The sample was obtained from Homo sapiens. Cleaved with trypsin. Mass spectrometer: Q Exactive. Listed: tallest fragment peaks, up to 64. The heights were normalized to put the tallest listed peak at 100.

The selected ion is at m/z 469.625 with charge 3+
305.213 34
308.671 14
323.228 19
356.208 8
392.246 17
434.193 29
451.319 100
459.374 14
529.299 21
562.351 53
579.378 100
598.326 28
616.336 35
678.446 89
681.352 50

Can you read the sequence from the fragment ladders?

Precursor: m/z 469.625; charge: 3+; neutral mass: 1405.853 Da.

y series, reading in from the C-terminus, initial value water plus a proton (19.018):
y1 451.319: +432.301 = K(+304.21)
y2 579.378: +128.059 = Q
y3 678.446: +99.068 = V
Intact peptide (MH+) less the final y ion: 728.41 = a gap, left open

b ions in order from the N-terminus, measured from a proton (1.007):
b1 392.246: +391.239 = S with the terminal +304.21
b2 529.299: +137.053 = H
b3 616.336: +87.037 = S

b 616.336 plus y 678.446 differs from the neutral mass plus two protons by 113.09 = L/I

The peptide that matches is (+304.21)-SHSIVQK(+304.21), with a calculated mass of 1405.854 Da. The mass differences alone cannot distinguish L from I.

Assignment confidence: firm, 99%
Peak assignments: 451.319 (y1); 579.378 (y2); 678.446 (y3); 562.351 (y2-17); 616.336 (b3); 305.213 (cleaved tag); 598.326 (b3-18); 529.299 (b2); 392.246 (b1); 308.671 (b3^2); 356.208 (b4-18^2)